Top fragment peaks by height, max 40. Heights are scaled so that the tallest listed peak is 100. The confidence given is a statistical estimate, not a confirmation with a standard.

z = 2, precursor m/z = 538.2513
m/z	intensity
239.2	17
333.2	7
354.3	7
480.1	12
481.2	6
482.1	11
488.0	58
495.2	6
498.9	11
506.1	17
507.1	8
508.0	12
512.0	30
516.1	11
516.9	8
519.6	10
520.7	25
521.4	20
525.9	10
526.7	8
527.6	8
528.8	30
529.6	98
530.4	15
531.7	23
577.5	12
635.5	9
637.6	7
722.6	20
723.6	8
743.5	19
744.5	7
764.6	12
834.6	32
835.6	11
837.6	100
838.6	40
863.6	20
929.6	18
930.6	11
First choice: THDNQFWK - almost certain
Molecular formula: C49H66N14O14
Monoisotopic mass: 1074.4883 Da
Error: -0.2 ppm
Matched intensity: 52%
Bond coverage: 5 of 7
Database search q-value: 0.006
Protein: Ricin B lectin domain-containing protein (SELMODRAFT_440692, D8RDR5)
Species: Selaginella moellendorffii
Order taken from the database: N4-F6
What each peak is:
239.2	17	b2
333.2	7	y2
354.3	7	b3
480.1	12	?
481.2	6	?
482.1	11	?
488.0	58	y7^2
495.2	6	?
498.9	11	?
506.1	17	?
507.1	8	?
508.0	12	?
512.0	30	?
516.1	11	?
516.9	8	?
519.6	10	?
520.7	25	?
521.4	20	?
525.9	10	?
526.7	8	?
527.6	8	?
528.8	30	?
529.6	98	precursor-18^2
530.4	15	?
531.7	23	?
577.5	12	?
635.5	9	?
637.6	7	?
722.6	20	y5
723.6	8	y5 M+1
743.5	19	b6
744.5	7	b6 M+1
764.6	12	?
834.6	32	?
835.6	11	?
837.6	100	y6
838.6	40	y6 M+1
863.6	20	?
929.6	18	b7
930.6	11	b7 M+1

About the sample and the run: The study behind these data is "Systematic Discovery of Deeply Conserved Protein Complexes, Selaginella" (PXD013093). The biological material was derived from Selaginella moellendorffii. Conditions of this sample: run type: fraction series; material: green tissue; extract: native protein extract, size exclusion chromatography; fraction: SEC fraction 26. Proteolysis was carried out with trypsin. Spectra were acquired on Orbitrap Fusion Lumos. The fragment scans are low resolution (about ±0.5 m/z).